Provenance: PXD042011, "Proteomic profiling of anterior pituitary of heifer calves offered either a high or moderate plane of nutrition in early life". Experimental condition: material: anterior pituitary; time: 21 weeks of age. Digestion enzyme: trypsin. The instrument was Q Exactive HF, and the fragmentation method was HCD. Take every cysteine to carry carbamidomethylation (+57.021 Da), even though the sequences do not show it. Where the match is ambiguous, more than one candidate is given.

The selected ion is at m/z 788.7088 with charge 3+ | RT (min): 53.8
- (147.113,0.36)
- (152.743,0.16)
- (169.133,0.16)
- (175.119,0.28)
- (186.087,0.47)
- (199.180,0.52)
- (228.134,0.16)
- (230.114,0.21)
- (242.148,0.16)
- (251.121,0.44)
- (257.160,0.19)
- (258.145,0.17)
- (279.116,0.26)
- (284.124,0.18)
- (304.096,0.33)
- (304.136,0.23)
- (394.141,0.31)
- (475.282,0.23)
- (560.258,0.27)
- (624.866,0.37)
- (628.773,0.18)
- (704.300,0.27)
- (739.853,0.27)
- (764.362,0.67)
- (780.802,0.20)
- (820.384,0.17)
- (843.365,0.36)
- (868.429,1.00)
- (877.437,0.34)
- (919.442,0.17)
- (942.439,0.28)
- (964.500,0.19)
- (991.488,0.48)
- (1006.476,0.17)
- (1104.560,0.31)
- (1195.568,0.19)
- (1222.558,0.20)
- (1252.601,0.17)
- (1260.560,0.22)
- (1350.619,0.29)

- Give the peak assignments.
  147.113 y1 +K
475.282 y4 +SLQ
764.362 y6 +CE
877.437 y7 +L
991.488 y8 +N
1104.560 y9 +L
186.087 b2 +GQ
560.258 b5 +MSR
843.365 b8 +PGE
942.439 b9 +V
1260.560 b12 +CSA
257.160 y2-H2O
258.145 y2-NH3
284.124 PGE internal

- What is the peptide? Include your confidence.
  1) GQMSRPGEVCSALNLCESLQK (confidence 0.99)

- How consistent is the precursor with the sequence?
  Compared with the calculated m/z (788.7083), the error amounts to +0.6 ppm.

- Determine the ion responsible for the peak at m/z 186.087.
  m/z 186.087 corresponds to b2, i.e. the first 2 residues (GQ), charge 1+.

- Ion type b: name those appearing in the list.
  b2, b5, b8, b9 and b12.

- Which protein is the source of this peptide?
  Prosaposin (PSAP, A0A140T8C6), residues 123 to 143.